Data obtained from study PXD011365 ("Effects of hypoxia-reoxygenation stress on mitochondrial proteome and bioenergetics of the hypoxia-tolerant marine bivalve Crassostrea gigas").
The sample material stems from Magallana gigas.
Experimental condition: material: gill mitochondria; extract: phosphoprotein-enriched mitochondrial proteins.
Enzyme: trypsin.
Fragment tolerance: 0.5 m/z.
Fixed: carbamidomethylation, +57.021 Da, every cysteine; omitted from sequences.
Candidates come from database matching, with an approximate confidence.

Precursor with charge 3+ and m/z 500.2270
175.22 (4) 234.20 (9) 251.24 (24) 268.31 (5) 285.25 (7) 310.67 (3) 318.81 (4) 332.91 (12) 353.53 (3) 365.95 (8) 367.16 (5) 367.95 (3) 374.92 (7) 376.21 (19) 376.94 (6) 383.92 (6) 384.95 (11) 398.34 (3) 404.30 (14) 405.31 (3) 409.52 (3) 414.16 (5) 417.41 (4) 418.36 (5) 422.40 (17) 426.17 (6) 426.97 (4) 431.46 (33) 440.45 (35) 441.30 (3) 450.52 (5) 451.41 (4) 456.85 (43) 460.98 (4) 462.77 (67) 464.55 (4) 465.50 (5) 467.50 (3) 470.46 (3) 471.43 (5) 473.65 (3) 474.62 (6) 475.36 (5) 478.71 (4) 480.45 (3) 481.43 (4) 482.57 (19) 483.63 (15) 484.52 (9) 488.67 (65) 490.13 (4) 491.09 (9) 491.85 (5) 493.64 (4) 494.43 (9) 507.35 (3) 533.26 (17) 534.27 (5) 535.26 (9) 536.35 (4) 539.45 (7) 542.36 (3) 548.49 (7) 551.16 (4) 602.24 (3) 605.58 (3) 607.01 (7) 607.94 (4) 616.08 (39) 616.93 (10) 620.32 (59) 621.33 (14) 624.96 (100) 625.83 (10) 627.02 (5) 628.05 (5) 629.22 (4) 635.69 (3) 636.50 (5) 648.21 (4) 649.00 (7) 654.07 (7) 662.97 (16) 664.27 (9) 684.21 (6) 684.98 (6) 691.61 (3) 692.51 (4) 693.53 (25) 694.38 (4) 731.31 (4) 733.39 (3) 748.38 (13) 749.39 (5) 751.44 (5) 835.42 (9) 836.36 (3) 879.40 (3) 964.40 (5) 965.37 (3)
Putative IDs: {"IHFHESQSENDR": 0.99}
Formula: C62H91N21O23
Calculated mass: 1497.6597 Da
Explained intensity: 53%
Measured neutral mass: 1497.659 Da
Order taken from the database: N10-D11
Fragment annotation: 175.22 y(1) | 251.24 b(2) | 332.91 b(5)++ | 365.95 y(6)-H2O++ or b(9)+++ | 376.21 b(6)++ | 398.34 b(3) | 404.30 y(3) | 405.31 y(3) isotope | 431.46 b(7)-H2O++ | 440.45 b(7)++ | 462.77 y(11)+++ | 482.57 y(8)++ | 494.43 parent-H2O+++ | 533.26 y(4) | 534.27 y(4) isotope | 535.26 b(4) | 536.35 b(4) isotope | 620.32 y(5) | 621.33 y(5) isotope | 624.96 y(10)++ | 662.97 b(11)++ | 664.27 b(5) | 693.53 y(11)++ | 748.38 y(6) | 749.39 y(6) isotope | 751.44 b(6) | 835.42 y(7) | 836.36 y(7) isotope | 879.40 b(7) | 964.40 y(8) | 965.37 y(8) isotope